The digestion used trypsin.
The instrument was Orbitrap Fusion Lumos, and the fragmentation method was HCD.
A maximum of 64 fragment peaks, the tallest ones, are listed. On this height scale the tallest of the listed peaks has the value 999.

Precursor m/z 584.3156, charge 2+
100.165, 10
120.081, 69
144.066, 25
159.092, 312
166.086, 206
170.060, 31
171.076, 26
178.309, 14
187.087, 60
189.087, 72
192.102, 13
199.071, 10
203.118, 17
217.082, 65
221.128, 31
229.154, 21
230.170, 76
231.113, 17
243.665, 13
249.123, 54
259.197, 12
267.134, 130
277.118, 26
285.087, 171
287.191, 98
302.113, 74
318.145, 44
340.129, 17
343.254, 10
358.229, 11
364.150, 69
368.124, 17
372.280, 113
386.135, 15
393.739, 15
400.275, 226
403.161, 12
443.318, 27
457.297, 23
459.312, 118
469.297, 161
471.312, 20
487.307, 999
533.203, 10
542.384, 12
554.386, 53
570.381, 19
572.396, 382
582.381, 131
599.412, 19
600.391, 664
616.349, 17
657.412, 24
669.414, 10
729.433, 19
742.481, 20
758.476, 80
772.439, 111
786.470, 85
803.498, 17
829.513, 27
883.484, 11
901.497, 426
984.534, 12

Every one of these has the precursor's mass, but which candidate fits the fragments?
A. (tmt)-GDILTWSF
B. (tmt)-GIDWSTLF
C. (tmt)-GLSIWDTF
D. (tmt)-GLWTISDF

C. Matching the b and y ions to the spectrum gives 3 for A, 3 for B, 8 for C and 3 for D.

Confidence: 99%
Peak identities:
immonium F	120.081
immonium W	159.092
y(1)	166.086
internal DT-CO	189.087
internal DT-H2O	199.071
internal DT	217.082
cleaved tag	230.170
y(2)-H2O	249.123
a(1)	259.197
y(2)	267.134
b(1)	287.191
internal WD	302.113
y(3)-H2O	364.150
a(2)	372.280
b(2)	400.275
internal WDT	403.161
a(3)	459.312
b(3)-H2O	469.297
b(3)	487.307
a(4)	572.396
b(4)-H2O	582.381
b(4)	600.391
a(5)	758.476
b(5)	786.470
b(6)-H2O	883.484
b(6)	901.497
b(7)-H2O	984.534